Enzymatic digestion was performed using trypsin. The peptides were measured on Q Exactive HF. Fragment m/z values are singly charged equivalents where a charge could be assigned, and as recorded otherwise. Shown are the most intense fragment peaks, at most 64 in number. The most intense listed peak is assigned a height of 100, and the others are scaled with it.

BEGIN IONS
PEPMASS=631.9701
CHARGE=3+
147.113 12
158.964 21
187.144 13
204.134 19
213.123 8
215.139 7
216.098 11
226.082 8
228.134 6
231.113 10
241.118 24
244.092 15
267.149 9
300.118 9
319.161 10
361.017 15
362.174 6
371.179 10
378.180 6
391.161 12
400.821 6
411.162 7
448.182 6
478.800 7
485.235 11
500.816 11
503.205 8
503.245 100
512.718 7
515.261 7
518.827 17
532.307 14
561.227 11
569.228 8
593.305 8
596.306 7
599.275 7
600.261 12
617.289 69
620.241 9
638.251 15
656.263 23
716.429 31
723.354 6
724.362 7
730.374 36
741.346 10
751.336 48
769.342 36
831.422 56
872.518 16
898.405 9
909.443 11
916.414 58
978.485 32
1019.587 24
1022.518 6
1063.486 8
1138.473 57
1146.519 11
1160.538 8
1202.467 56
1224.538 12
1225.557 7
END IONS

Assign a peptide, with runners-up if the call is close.
- GTDHGTSIFFTLNPSDGK - 99%

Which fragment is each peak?
y_5 = 503.245, y_6 = 617.289, b_9 = 916.414, y_8 = 831.422, b_8-H2O = 751.336, y_7 = 730.374, b_8 = 769.342, y_9 = 978.485, b_7 = 656.263, y_2 = 204.134, b_7-H2O = 638.251, internal TL-CO = 187.144, y_1 = 147.113, y_6-NH3 = 600.261, b_11-H2O = 1146.519, y_5-H2O = 485.235, y_3 = 319.161, internal PSD = 300.118, b_9-H2O = 898.405, b_10 = 1063.486, b_6 = 569.228, b_4 = 411.162, y_6-H2O = 599.275, internal TL = 215.139, internal LN = 228.134

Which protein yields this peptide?
Putative streptogramin lyase (NVIE_003330, A0A060HCR5), residues 307 to 324.

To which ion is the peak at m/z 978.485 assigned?
You are looking at y_9 at m/z 978.485, which corresponds to the last 9 residues (FTLNPSDGK), charge 1+.